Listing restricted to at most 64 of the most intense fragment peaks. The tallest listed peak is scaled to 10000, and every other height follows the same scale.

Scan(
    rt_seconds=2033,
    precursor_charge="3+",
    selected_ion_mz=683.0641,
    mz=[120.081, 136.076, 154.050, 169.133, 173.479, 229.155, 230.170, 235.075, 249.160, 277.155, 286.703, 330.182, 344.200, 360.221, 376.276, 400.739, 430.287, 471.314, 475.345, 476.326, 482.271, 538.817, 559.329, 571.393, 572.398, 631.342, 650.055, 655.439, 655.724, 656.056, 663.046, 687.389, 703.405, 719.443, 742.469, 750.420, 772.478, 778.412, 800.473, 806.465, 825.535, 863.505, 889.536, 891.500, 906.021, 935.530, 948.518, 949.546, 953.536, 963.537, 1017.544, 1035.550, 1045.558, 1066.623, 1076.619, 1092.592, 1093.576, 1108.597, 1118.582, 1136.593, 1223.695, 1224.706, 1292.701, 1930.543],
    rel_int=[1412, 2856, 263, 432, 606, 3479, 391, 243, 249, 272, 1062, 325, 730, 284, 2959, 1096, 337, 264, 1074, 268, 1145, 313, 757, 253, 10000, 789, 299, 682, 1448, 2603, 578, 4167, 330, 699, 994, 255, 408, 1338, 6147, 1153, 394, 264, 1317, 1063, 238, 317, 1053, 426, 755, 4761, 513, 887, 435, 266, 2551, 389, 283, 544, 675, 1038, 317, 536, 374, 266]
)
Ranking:
1. (tmt)-VNM(ox)ILDNLPVAM(ox)VK(tmt) | 0.90
Molecular formula: C85[13C]8H161N19[15N]2O25S2; Calculated monoisotopic mass: 2046.1623 Da; Error: +4.0 ppm; Protein: Transmembrane 9 superfamily member (CHLRE_10g439850v5, A8IIL1); Residues: 124-137; Organism: Chlamydomonas reinhardtii; Neutral mass: 2046.170 Da; Residues whose order the peaks leave open: V1-I4, L5-N7, P9-M12
Fragment matches:
y1 +K(tmt) 376.28
y2 +V 475.35
y6 889.54
b4 703.41
b7 +LDN 1045.56
y6-CH4SO 825.54
intact tag 230.17

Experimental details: Sample species: Chlamydomonas reinhardtii. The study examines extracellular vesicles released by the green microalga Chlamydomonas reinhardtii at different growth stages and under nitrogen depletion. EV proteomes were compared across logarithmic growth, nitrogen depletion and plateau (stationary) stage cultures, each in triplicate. Sample conditions: material: extracellular vesicles from culture medium. Digestion enzyme: trypsin. The mass spectrometer used was Orbitrap Fusion, with HCD as the fragmentation method.